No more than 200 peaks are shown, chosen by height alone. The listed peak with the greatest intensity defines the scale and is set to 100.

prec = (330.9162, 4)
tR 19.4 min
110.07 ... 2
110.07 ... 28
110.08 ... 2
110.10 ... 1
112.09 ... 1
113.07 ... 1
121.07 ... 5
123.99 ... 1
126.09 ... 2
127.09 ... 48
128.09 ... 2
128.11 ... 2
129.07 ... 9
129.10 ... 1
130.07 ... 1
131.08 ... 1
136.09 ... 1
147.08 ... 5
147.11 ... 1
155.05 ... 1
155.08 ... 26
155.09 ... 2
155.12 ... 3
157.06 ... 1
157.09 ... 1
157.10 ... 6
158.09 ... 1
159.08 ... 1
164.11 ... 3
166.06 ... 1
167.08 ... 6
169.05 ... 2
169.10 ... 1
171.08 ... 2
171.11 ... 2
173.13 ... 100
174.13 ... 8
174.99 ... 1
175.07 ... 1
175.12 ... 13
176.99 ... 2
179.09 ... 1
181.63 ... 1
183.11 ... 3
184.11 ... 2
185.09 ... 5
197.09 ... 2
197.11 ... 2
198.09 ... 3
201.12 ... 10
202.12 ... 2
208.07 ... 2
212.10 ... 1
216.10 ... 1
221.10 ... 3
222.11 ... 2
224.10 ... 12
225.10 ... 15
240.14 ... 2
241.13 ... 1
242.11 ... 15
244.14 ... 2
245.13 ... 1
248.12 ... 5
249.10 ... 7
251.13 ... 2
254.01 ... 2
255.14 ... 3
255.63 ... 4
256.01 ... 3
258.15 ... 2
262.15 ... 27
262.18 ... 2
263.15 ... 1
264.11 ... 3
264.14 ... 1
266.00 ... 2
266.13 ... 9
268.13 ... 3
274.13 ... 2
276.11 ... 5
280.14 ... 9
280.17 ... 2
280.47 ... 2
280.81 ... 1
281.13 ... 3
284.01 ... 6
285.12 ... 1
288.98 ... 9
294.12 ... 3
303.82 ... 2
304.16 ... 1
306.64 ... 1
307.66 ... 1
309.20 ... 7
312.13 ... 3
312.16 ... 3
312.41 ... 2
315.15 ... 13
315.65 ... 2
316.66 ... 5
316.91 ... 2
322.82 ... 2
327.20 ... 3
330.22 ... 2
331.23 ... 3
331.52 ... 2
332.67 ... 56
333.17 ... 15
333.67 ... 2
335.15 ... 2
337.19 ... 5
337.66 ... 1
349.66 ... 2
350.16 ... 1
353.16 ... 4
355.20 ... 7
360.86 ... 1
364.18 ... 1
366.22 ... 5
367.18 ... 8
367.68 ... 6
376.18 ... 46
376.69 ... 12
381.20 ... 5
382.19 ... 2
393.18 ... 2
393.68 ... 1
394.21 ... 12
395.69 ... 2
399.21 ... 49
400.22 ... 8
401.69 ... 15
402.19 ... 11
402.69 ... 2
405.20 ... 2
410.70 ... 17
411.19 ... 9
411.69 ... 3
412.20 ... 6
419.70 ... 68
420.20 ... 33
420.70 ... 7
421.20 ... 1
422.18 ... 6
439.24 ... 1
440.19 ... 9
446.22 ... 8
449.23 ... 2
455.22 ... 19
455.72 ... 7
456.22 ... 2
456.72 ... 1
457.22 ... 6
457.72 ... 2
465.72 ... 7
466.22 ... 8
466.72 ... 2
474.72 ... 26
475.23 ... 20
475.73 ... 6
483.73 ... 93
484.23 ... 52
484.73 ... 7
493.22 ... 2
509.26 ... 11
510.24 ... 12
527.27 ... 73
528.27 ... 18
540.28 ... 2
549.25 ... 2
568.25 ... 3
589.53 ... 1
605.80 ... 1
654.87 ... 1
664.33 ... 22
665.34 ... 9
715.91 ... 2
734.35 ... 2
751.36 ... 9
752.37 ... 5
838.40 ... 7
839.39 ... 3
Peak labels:
- immonium H, 110.07
- immonium R-NH3, 112.09
- a2, 127.09
- a2 13C, 128.09
- internal-GA, 129.07
- internal-GA 13C, 130.07
- internal-AS-CO, 131.08
- internal-SS-CO, 147.08
- b2, 155.08
- internal-SS-H2O, 157.06
- internal-PS-CO, 157.10
- y1-NH3, 158.09
- internal-AS, 159.08
- internal-PS-H2O, 167.08
- internal-LG, 171.11
- internal-SL-CO, 173.13
- internal-SL-CO 13C, 174.13
- internal-SS, 175.07
- y1, 175.12
- internal-SL-H2O, 183.11
- internal-PS, 185.09
- internal-GAS-H2O, 198.09
- internal-SL, 201.12
- internal-GAS, 216.10
- y5+++, 222.11
- b3-H2O, 224.10
- internal-SH, 225.10
- internal-SLG-H2O, 240.14
- b3, 242.11
- y2-H2O, 244.14
- y2-NH3, 245.13
- y6+++, 251.13
- y4-H2O++, 255.14
- y4-NH3++, 255.63
- internal-SLG, 258.15
- y2, 262.15
- y2 13C, 263.15
- y4++, 264.14
- internal-HQ, 266.13
- y7+++, 280.14
- y7+++ 13C, 280.47
- y7+++ 13C2, 280.81
- internal-SSH-H2O, 294.12
- y8+++, 303.82
- internal-SSH, 312.13
- y12++++, 316.66
- y12++++ 13C, 316.91
- y9+++, 322.82
- a4, 327.20
- y5++, 332.67
- y5++ 13C, 333.17
- y5++ 13C2, 333.67
- internal-SHQ-H2O, 335.15
- b4-H2O, 337.19
- internal-SHQ, 353.16
- b4, 355.20
- y6-H2O++, 367.18
- y6++, 376.18
- y6++ 13C, 376.69
- y3-H2O, 381.20
- y3-NH3, 382.19
- b5-H2O, 394.21
- y3, 399.21
- y3 13C, 400.22
- y7-H2O++, 410.70
- y7-NH3++, 411.19
- y7-NH3++ 13C, 411.69
- y7++, 419.70
- y7++ 13C, 420.20
- y7++ 13C2, 420.70
- y7++ 13C3, 421.20
- internal-SSHQ, 440.19
- y8-H2O++, 446.22
- y8++, 455.22
- y8++ 13C, 455.72
- y8++ 13C2, 456.22
- y9-H2O++, 474.72
- y9-H2O++ 13C, 475.23
- y9-H2O++ 13C2, 475.73
- y9++, 483.73
- y9++ 13C, 484.23
- y9++ 13C2, 484.73
- y4-H2O, 509.26
- y4-NH3, 510.24
- y4, 527.27
- y4 13C, 528.27
- y5, 664.33
- y5 13C, 665.34
- y6, 751.36
- y6 13C, 752.37
- y7, 838.40
- y7 13C, 839.39
First choice: GPSLGASSHQHSR
How sure: secure, 99%
Modified residues: none | Precursor mass error: +2.0 ppm | Explained intensity: 82% | Bonds covered: 12 of 12 | Neutral mass: 1319.636 Da

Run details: The sample material stems from Homo sapiens. Cleaved with trypsin. The spectra were recorded with HCD fragmentation.